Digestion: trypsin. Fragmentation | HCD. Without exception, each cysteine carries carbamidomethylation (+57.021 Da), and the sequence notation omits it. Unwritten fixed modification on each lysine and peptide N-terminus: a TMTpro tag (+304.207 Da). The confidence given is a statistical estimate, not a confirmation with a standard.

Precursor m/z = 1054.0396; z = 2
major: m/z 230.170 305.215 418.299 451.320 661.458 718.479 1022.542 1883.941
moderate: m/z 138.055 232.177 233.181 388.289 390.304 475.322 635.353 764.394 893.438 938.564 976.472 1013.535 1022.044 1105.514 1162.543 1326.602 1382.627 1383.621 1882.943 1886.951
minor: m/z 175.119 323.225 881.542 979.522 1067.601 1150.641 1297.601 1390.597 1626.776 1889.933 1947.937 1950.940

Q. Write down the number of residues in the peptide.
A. 13 amino acid residues.

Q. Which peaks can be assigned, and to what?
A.
451.320  y1 +K
661.458  y3 +PL
718.479  y4 +G
881.542  y5 +Y
938.564  y6 +G
1067.601  y7 +E
418.299  b1 +L
475.322  b2 +G
635.353  b3 +C
764.394  b4 +E
893.438  b5 +E
1150.641  y8-CH4SO
976.472  b6-CH4SO
1105.514  b7-CH4SO
1162.543  b8-CH4SO
1382.627  b10-CH4SO
390.304  a1
1022.044  precursor-CH4SO++
305.215  cleaved tag
1383.621  b10-CH4SO 13C

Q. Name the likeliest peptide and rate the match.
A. LGCEEM[Oxidation]EGYGPLK
Reliability: 0.99

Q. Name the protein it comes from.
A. 3-phosphoinositide-dependent protein kinase 1 (PDPK1, O15530, Homo sapiens), residues 325 to 337 (not unique: other genes encoding it, 1).

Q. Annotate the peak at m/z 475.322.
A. The ion observed at m/z 475.322 is b2. It represents the first 2 residues (LG), charge 1+.